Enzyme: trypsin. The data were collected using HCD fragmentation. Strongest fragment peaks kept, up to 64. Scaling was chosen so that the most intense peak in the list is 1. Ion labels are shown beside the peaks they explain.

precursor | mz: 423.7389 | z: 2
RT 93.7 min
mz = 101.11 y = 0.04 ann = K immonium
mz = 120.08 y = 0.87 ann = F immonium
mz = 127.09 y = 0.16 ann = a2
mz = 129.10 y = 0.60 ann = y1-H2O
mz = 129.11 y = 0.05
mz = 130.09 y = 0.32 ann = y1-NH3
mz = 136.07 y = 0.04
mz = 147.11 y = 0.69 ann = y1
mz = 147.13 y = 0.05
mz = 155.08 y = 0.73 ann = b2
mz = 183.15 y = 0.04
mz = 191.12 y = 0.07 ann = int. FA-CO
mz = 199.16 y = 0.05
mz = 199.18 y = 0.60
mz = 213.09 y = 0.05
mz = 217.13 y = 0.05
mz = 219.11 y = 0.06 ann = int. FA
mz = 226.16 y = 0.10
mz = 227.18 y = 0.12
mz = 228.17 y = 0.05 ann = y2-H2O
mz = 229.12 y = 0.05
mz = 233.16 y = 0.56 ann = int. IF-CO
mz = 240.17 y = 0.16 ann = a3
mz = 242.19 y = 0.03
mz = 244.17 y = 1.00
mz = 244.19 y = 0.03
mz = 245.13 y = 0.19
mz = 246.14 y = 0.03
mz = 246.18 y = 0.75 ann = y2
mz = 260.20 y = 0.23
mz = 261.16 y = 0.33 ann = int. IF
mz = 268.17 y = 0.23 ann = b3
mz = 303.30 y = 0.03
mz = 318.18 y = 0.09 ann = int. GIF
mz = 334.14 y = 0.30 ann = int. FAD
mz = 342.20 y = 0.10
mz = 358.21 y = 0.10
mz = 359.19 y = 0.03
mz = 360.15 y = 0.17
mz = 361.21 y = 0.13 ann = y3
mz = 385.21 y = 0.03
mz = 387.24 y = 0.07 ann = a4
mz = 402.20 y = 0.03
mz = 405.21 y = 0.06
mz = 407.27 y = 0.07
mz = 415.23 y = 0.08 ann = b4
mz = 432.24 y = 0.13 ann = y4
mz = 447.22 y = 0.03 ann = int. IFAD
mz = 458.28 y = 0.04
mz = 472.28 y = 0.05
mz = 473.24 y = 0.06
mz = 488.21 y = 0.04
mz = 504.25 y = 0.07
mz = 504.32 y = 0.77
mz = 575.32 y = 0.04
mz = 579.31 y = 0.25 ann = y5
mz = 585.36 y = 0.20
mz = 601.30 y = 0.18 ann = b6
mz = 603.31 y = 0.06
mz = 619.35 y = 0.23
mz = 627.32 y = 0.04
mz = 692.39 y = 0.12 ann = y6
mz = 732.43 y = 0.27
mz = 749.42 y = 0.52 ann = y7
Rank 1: PGIFADVK (near certain, 99%)
Calculated mass: 845.4647 Da
Explained intensity: 59%
Cleavages seen: 7 of 7
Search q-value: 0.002
Specificity: one end was not made by the enzyme